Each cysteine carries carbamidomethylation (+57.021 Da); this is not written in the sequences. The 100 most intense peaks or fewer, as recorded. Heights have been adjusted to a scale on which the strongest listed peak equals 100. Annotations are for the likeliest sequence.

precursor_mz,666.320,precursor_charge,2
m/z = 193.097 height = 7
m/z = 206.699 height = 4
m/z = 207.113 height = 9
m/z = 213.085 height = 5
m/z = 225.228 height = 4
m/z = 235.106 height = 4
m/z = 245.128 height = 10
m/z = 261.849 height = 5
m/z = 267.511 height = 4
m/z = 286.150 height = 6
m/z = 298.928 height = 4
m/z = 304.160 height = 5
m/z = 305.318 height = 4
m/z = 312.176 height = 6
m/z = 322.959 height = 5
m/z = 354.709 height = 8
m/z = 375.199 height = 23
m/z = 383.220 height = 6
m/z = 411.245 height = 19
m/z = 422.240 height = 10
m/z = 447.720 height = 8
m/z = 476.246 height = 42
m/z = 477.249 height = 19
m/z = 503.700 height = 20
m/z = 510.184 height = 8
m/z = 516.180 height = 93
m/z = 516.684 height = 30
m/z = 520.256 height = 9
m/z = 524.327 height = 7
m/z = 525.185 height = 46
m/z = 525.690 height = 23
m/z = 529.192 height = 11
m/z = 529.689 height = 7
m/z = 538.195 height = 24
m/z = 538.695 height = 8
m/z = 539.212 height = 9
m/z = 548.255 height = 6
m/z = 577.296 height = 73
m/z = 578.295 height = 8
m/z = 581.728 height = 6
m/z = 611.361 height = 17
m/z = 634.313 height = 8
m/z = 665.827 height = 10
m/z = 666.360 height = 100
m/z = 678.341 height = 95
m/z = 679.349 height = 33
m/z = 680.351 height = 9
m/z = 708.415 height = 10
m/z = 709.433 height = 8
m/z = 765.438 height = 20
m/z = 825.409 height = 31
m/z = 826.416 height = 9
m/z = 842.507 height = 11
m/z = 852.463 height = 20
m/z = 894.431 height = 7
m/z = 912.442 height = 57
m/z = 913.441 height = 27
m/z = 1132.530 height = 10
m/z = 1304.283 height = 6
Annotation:
- internal SF-CO, 207.113
- internal SF, 235.106
- y2-H2O, 286.150
- y2, 304.160
- y3, 375.199
- y8-H2O²⁺, 447.720
- y4, 476.246
- y4 13C, 477.249
- y5, 577.296
- y5 13C, 578.295
- y6, 678.341
- y6 13C, 679.349
- y6 13C2, 680.351
- y7, 825.409
- y7 13C, 826.416
- y8-H2O, 894.431
- y8, 912.442
- y8 13C, 913.441
- y10, 1132.530
Leading candidate: [+43.0058]-RGYSFTTTAER
Assignment confidence: 99%
PTMs: carbamylation on the N-terminus
Formula: C56H86N18O20
Theoretical neutral mass: 1330.6266 Da
Bond coverage: 8 of 10
Neutral mass: 1330.625 Da
Order not shown by the fragments: G2-Y3, E10-R11

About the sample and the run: Origin (species): Homo sapiens. The sample: material: exosomes (extracellular vesicles) from AML blasts; clinical group: acute myeloid leukemia; method: LC-MS/MS, Q Exactive. Precursors were fragmented using HCD.